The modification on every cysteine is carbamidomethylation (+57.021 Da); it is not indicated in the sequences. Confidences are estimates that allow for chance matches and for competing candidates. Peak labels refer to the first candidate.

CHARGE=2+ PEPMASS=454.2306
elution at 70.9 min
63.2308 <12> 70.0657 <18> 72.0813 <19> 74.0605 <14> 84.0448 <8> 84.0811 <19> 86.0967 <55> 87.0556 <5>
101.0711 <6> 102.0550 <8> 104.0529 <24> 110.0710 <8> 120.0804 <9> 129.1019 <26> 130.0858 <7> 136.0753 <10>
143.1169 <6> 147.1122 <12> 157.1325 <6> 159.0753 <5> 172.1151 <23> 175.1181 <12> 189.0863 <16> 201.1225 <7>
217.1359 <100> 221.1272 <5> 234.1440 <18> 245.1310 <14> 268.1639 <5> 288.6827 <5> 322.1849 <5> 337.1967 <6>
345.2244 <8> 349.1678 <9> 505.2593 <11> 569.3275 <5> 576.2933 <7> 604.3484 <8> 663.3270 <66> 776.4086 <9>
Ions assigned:
ion	m/z
y1 +K	147.1122
y2 +S	234.1440
y3 +D	349.1678
y5 +GV	505.2593
y6 +A	576.2933
y7 +S	663.3270
y8 +I	776.4086
b2 +MI	245.1310
y1-H2O	129.1019
y1-NH3	130.0858
a2	217.1359
int. SA	159.0753
int. IS	201.1225
imm V	72.0813
imm K-NH3	84.0811
imm L/I	86.0967
imm M	104.0529
Candidate: MISAGVDSK [secure, 99%]
Modified residues: none
Calculated mass: 906.4481 Da
Precursor error: -1.6 ppm
Share of listed intensity explained: 66%
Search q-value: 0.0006
Precursor neutral mass: 906.447 Da
Order taken from the database: G5-V6

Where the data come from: Sample details: organism: Synechococcus; treatment: cyanophage infection. Digestion was done with trypsin. Fragmentation: HCD; instrument: Q Exactive.